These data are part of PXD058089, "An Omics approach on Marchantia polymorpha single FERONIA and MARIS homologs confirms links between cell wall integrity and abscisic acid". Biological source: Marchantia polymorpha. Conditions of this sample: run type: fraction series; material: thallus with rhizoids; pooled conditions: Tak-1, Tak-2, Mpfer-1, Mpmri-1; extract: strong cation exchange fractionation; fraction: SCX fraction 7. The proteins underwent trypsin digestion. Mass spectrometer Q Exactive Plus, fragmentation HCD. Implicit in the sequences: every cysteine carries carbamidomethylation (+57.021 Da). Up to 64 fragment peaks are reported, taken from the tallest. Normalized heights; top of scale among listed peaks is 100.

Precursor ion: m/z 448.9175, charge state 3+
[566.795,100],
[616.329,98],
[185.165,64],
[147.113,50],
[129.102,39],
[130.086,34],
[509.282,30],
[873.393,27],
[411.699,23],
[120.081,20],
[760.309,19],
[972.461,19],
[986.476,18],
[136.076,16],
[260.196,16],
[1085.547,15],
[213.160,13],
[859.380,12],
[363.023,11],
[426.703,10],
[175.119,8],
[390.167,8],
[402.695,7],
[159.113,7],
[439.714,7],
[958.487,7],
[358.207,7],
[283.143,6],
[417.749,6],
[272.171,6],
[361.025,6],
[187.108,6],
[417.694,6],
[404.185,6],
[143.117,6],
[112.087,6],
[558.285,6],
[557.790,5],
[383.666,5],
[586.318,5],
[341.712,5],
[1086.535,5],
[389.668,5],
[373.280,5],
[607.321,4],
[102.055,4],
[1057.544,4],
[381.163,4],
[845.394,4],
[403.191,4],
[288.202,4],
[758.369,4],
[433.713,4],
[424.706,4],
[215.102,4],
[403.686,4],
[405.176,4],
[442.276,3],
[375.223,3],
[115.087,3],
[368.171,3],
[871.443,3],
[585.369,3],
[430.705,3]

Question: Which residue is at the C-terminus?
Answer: Lysine, K.

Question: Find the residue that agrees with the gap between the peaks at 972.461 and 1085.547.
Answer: The gap equals 113.086 and corresponds to leucine or isoleucine (L/I), which has a residue mass of 113.084.

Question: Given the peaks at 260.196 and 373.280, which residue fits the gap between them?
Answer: That is a gap of 113.084, so it matches leucine or isoleucine (L/I) (residue mass 113.084).

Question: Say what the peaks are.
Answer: y1 +K 147.113, y2 +L 260.196, y3 +L 373.280, y8^2 509.282, y9^2 +D 566.795, y10^2 +V 616.329, b2 +IV 213.160, b8 972.461, b9 +L 1085.547, y1-H2O 129.102, y1-NH3 130.086, y9-H2O^2 557.790, y10-H2O^2 607.321, a2 185.165, a9 1057.544, internal VD-CO 187.108, internal VD 215.102, imm(E) 102.055, imm(R-NH3) 112.087

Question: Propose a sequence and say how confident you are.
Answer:
* IVDTEREELLK (prob. 99%)

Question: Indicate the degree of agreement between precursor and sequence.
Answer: Theoretical m/z = 448.9172, thus error = +0.8 ppm.

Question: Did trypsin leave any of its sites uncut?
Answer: Missed cleavages: 1; C-terminal to R6.

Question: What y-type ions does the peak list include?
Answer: y1, y2, y3, y8, y9 and y10.

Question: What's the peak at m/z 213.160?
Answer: m/z 213.160 corresponds to b2, i.e. the first 2 residues (IV), charge 1+.